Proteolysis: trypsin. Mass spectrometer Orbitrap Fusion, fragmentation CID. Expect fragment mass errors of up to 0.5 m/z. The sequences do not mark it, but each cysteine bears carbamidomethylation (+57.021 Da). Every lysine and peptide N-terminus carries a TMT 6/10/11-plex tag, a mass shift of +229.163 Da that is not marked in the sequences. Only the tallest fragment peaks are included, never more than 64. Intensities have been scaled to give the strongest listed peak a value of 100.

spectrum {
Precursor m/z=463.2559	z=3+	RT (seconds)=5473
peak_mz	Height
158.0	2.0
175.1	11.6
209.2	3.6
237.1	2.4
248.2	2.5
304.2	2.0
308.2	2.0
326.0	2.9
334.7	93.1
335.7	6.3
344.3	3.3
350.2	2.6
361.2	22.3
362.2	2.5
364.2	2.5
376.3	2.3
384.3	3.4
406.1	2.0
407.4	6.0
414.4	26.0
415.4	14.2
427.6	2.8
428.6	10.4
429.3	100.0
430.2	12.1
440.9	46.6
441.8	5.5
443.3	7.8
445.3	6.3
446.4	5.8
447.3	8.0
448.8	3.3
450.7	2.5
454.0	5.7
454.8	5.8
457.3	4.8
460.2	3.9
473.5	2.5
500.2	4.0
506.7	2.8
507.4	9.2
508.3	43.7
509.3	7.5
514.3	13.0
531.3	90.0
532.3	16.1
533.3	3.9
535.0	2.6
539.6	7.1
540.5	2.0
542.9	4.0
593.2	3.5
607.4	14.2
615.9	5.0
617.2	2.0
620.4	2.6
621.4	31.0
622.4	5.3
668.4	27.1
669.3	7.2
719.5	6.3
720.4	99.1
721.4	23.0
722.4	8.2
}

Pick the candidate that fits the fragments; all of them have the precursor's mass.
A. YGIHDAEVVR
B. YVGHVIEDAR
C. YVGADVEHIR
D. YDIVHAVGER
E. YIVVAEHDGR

D
Matched b and y fragment ions: 7 for A, 5 for B, 5 for C, 16 for D and 4 for E.

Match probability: 0.99
Assigned peaks:
- y1, 175.1
- y2, 304.2
- y6^2+, 334.7
- y3, 361.2
- y3 isotope, 362.2
- y7^2+, 384.3
- b5^2+, 429.3
- y8^2+, 440.9
- y4, 460.2
- b2, 508.3
- b2 isotope, 509.3
- b7^2+ or y5-NH3, 514.3
- y5, 531.3
- y5 isotope, 532.3
- b8^2+, 542.9
- b9^2+, 607.4
- b3, 621.4
- b3 isotope, 622.4
- y6, 668.4
- y6 isotope, 669.3
- b4, 720.4
- b4 isotope, 721.4